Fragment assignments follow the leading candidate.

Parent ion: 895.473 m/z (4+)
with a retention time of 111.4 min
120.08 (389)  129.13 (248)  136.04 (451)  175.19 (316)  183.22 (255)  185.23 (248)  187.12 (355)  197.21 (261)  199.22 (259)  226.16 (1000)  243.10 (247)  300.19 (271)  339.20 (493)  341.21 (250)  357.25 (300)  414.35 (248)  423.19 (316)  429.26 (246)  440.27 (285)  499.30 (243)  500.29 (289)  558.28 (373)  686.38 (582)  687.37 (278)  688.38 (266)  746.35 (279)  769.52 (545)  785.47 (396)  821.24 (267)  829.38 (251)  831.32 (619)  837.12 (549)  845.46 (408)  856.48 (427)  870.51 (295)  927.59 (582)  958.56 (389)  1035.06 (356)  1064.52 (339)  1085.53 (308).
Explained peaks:
175.19: y1+ +R
558.28: y5+
686.38: y7+ +GA
785.47: y8+ +V
856.48: y9+ +A
927.59: y10+ +A
1064.52: y11+ +H
821.24: y16++
870.51: y17++ +V
1035.06: y20++ +SQN
1085.53: y21++ +T
837.12: y24+++ +PQL
746.35: b8+
845.46: b9+ +V
958.56: b10+ +I
499.30: b5-H2O+
500.29: b5-NH3+
120.08: F immonium
136.04: Y immonium
687.37: y7+ isotope
Candidate: QYGPAASAVILPQLTSQNVTFDNVHAAVGAGVQVR
ID confidence: very likely, 90%
Formula: C158H252N46O49; Theoretical neutral mass: 3577.8641 Da; Precursor neutral mass: 3577.863 Da; Order taken from the database: Q1-A8, P12-L14, S16-N18, T20-V24, G29-A30, G31-V34

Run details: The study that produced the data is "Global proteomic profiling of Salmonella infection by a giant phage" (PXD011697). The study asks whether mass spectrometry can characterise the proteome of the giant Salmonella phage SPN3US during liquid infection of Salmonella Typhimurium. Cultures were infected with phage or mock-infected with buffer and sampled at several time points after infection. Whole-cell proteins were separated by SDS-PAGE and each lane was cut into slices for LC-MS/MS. Experimental condition: organism: Salmonella enterica serovar Typhimurium; material: cells; medium: M9CA medium with glucose. The protease here was trypsin. The mass spectrometer used for acquisition was Orbitrap Fusion Lumos. The fragment scans are low resolution (about ±0.5 m/z).